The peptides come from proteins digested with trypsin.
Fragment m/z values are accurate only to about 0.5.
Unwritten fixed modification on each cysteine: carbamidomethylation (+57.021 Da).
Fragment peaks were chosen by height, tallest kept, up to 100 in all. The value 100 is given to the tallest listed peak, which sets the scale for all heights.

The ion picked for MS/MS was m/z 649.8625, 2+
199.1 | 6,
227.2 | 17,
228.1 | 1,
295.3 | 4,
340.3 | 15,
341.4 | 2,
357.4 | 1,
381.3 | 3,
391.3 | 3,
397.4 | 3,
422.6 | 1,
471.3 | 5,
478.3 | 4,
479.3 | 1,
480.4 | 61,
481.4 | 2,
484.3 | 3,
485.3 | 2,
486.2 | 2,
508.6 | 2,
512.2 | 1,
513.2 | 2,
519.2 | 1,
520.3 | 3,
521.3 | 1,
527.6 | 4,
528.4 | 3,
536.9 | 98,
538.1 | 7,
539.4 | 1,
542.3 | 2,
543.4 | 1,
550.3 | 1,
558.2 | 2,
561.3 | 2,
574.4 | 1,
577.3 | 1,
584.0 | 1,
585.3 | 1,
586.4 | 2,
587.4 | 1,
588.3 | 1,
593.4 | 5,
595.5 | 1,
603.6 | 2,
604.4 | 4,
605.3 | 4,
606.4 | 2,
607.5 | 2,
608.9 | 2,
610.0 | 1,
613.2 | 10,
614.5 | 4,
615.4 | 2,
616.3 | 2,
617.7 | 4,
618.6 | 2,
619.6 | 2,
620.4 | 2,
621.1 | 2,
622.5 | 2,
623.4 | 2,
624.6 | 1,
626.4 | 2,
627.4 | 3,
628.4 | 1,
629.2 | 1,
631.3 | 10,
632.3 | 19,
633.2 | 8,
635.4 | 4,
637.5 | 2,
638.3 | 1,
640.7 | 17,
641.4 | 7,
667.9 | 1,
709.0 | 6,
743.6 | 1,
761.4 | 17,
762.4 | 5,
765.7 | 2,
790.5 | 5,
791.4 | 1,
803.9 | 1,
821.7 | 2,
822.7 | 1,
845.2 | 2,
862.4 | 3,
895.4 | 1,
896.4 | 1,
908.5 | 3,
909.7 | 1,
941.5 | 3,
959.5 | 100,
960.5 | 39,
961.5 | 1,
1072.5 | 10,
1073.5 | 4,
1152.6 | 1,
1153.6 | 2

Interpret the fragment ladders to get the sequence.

The precursor m/z of 649.8625 at charge 2+ translates to a neutral mass of 1297.710 Da.

y ladder as read from the C-terminus, with water plus a proton (19.018) as the base:
y ion 391.3: +372.3 = a mass that would fit W + W
y ion 478.3: +87.0 = S
y ion 761.4: +283.1 = a mass that would fit P + W
y ion 862.4: +101.0 = T
y ion 959.5: +97.1 = P
y ion 1072.5: +113.0 = L/I
From the final y ion to the whole peptide (MH+): 226.2 = a mass that would fit E + P, or L/I + L/I

b series, reading in from the N-terminus, initial value a proton (1.007):
b2 227.2: +226.2 = a mass that would fit E + P, or L/I + L/I
b3 340.3: +113.1 = L/I
b ion 635.4: +295.1 = an unassigned stretch
b ion 908.5: +273.1 = a mass that would fit C(+57.02) + L/I, or S + W
MH+ less water exceeds the last b ion by 372.2, corresponding to a mass that would fit W + W

The complement of y 761.4 lies 97.1 from b 635.4: P
The complement of y 478.3 lies 186.0 from b 635.4: W

What the steps support is [226.2]LPTPWS[372.3]; they leave the rest open. Leu and Ile weigh the same, so both are written L.

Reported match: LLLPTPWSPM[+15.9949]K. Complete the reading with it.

LL weighs 226.168, for the gap of 226.2.
PM[+15.9949]K weighs 372.183, for the gap of 372.3.
Total: 1297.710 Da calculated, 1297.710 Da from the precursor.

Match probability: 0.99
Peak annotations: 199.1 is a2, 227.2 is b2, 340.3 is b3, 381.3 is y6++, 391.3 is y3, 478.3 is y4, 479.3 is y4 M+1, 480.4 is y8++, 520.3 is b5-H2O, 521.3 is b5-H2O M+1, 536.9 is y9++, 593.4 is y10++, 635.4 is b6, 640.7 is precursor-H2O++, 761.4 is y6, 762.4 is y6 M+1, 862.4 is y7, 908.5 is b8, 909.7 is b8 M+1, 941.5 is y8-H2O, 959.5 is y8, 960.5 is y8 M+1, 1072.5 is y9, 1073.5 is y9 M+1